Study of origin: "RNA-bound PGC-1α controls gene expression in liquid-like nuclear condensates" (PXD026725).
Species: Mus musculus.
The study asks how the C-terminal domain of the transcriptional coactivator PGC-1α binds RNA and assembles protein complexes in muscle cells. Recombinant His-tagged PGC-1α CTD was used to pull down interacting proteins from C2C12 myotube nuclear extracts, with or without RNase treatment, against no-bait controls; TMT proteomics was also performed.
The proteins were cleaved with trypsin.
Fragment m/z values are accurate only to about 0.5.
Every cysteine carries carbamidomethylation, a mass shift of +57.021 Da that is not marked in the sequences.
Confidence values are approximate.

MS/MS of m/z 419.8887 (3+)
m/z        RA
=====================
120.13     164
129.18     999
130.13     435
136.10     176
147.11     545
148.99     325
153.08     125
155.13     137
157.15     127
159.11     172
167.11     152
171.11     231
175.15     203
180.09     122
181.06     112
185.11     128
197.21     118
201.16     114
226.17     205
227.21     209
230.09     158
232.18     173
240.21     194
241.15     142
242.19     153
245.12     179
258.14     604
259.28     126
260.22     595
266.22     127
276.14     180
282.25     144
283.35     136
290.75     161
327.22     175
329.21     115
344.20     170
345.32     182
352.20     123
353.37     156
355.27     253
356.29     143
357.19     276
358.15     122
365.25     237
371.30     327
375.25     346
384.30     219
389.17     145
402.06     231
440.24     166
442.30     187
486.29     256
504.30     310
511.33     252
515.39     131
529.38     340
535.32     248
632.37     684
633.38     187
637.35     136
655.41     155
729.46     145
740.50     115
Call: KEIASPPCVEK, probability 0.99
Modified residues: only the fixed ones | Formula: C54H92N14O18S | Precursor mass error: +0.6 ppm | Share of listed intensity explained: 39% | Bonds covered: 8 of 10 | Source protein: Microtubule-associated protein (Map4, A0A0G2JFH2) | Organism: Mus musculus | Neutral mass: 1256.644 Da | Order taken from the database: K1-E2, A4-S5
Fragment assignments:
129.18  y1-H2O
632.37  y5
258.14  b2
147.11  y1
375.25  y3
529.38  b5
371.30  b3
511.33  b5-H2O
535.32  y4
365.25  y6²⁺
240.21  b2-H2O
442.30  b4 or b8²⁺
633.38  y5 M+1
276.14  y2
353.37  b7-H2O²⁺ or b3-H2O
729.46  y6